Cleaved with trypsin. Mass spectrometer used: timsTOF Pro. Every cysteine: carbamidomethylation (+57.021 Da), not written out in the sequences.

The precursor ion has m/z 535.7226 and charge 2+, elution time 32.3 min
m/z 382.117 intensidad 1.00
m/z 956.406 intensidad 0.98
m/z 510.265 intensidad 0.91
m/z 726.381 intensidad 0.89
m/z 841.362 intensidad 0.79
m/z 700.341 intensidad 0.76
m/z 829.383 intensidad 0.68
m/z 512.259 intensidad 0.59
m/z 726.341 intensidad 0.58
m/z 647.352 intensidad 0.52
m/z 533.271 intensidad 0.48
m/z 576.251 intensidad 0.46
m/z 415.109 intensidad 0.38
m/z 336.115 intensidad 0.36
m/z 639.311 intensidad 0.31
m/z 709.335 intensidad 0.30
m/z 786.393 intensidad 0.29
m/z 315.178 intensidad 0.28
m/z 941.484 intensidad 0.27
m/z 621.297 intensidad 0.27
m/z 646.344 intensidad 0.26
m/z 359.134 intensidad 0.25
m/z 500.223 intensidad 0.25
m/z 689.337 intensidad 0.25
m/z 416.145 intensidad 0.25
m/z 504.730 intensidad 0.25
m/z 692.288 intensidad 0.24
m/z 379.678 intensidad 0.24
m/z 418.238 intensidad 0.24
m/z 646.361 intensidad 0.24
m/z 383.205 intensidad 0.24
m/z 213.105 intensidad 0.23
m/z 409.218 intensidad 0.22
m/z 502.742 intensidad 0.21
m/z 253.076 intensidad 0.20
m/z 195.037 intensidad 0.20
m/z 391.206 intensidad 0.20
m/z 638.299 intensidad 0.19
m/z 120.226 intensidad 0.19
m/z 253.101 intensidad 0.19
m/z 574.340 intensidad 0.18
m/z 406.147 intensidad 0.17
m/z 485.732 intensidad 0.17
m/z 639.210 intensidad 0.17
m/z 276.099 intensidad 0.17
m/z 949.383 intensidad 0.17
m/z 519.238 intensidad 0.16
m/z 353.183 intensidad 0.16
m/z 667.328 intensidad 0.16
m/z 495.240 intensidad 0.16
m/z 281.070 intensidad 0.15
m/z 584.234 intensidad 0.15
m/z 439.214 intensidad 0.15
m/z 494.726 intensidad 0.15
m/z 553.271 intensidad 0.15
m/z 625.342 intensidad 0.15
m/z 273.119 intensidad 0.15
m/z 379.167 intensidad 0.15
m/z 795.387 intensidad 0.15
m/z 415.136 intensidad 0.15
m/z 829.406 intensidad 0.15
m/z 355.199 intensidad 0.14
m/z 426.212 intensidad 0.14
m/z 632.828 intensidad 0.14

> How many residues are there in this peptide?
The peptide has 9 residues.

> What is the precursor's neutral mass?
1069.431 Da, from (m/z − 1.00728) × 2.

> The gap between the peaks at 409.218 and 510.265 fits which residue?
That is a gap of 101.047, so it matches threonine (T) (residue mass 101.048).

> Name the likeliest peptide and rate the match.
NDDSETFSR
Certainty: 99%

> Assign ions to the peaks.
y3 (409.218); y4 (510.265); y5 (639.311); y6 (726.341); y7 (841.362); y8 (956.406); y3-18 (391.206); y5-18 (621.297); b4-17 (415.109)

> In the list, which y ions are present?
y3, y4, y5, y6, y7 and y8.

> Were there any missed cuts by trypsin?
Count: 0.